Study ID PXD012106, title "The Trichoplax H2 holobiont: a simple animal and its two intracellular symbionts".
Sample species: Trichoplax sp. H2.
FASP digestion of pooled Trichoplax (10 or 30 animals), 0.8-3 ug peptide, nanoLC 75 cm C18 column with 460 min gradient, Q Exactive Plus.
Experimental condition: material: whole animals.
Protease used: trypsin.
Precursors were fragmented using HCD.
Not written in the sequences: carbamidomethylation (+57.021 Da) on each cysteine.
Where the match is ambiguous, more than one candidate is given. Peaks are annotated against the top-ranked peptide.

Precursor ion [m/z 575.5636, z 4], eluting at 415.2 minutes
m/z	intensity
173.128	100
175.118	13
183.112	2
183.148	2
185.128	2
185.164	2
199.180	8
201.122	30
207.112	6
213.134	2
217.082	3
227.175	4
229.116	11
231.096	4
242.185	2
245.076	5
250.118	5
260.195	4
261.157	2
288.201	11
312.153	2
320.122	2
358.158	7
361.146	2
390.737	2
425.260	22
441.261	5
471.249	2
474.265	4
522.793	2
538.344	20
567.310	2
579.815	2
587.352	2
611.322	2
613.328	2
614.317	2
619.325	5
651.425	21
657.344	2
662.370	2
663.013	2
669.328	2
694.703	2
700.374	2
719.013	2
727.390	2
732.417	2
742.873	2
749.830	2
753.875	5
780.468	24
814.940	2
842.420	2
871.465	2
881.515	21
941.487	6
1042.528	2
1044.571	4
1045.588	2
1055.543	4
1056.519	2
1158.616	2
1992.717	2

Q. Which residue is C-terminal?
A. Arginine, written R.

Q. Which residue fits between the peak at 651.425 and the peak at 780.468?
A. The distance between the peaks is 129.043, which fits the residue mass of glutamate (E), 129.043.

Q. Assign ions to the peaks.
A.
- y1 +R, 175.118
- y2 +L, 288.201
- y3 +H, 425.260
- y3 2+, 213.134
- y4 +I, 538.344
- y5 +L, 651.425
- y6 +E, 780.468
- y6 2+, 390.737
- y7 +T, 881.515
- y7 2+, 441.261
- y8 +Y, 1044.571
- y8 2+, 522.793
- y9 +N, 1158.616
- y9 2+, 579.815
- y13 2+, 814.940
- y17 3+, 700.374
- b2 +SL, 201.122
- b9, 1042.528
- b2-H2O, 183.112
- b11-H2O 2+, 619.325
- a2, 173.128
- int(LL-CO), 199.180
- int(DE-CO), 217.082
- int(LL), 227.175
- int(LD), 229.116
- int(TE), 231.096
- int(LK), 242.185
- int(DE), 245.076
- int(LDE), 358.158

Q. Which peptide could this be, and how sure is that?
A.
1. SLLDELKQDVNYTELIHLR	99%

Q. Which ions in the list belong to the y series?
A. y1, y2, y3, y4, y5, y6, y7, y8, y9, y13 and y17.

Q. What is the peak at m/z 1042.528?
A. m/z 1042.528: b9, the first 9 residues (SLLDELKQD), charge 1+.

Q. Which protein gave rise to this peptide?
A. Uncharacterized protein (TRIADDRAFT_55416, B3RUU4, Trichoplax adhaerens), residues 490 to 508.